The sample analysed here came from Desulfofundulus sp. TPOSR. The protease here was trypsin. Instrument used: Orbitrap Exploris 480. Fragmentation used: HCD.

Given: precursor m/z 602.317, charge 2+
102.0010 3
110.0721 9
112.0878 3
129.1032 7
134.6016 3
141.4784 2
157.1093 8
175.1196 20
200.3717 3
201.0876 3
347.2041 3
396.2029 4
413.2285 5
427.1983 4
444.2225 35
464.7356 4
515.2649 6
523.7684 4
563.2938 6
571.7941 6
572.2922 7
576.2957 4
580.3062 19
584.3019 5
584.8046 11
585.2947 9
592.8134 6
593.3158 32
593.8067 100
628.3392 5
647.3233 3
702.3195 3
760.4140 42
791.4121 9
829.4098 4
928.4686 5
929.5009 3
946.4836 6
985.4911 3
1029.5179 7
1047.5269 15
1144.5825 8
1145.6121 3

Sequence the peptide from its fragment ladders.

Since the precursor at m/z 602.317 has charge 2+, its neutral mass is 1202.619 Da.

y ladder, read from the C-terminal end, beginning with water plus a proton (19.018):
y1 175.1196: +156.1018 = R
y3 413.2285: +238.1089 = a gap, perhaps H + T
y4 576.2957: +163.0672 = Y
y5 647.3233: +71.0276 = A
y6 760.4140: +113.0907 = L/I
y? 946.4836: +186.0696 = a gap, perhaps W, or A + D, or E + G
y? 1047.5269: +101.0433 = T
What remains between the final y ion and the whole peptide (MH+)? 156.10 = R

Beginning at a proton (1.007), read the b ions from the N-terminus:
b? 444.2225: +443.2152 = a gap (residues unknown)
b? 628.3392: +184.1167 = a gap, perhaps A + L/I
b? 791.4121: +163.0729 = Y
b? 928.4686: +137.0565 = H
b? 1029.5179: +101.0493 = T
From: last b ion; to: whole peptide (MH+ - H2O); difference: 156.10 = R

So far the sequence reads RT[186.0696]LAYHTR, with masses in place of the unread parts. I and L are not distinguished.

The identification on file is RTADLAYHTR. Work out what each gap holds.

Gap 186.0696 -> AD (186.064)
The whole peptide comes to 1202.616 Da, against 1202.619 measured.

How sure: 99%
Assignments:
y1	175.1196
y3	413.2285
y4	576.2957
y5	647.3233
y6	760.4140
y8	946.4836
y9	1047.5269
b4	444.2225
b6	628.3392
b7	791.4121
b7 2+	396.2029
b8	928.4686
b8 2+	464.7356
b9	1029.5179
b9 2+	515.2649
y1-H2O	157.1093
b4-NH3	427.1983
precursor-H2O 2+	593.3158
precursor-NH3 2+	593.8067
immonium H	110.0721
immonium R-NH3	112.0878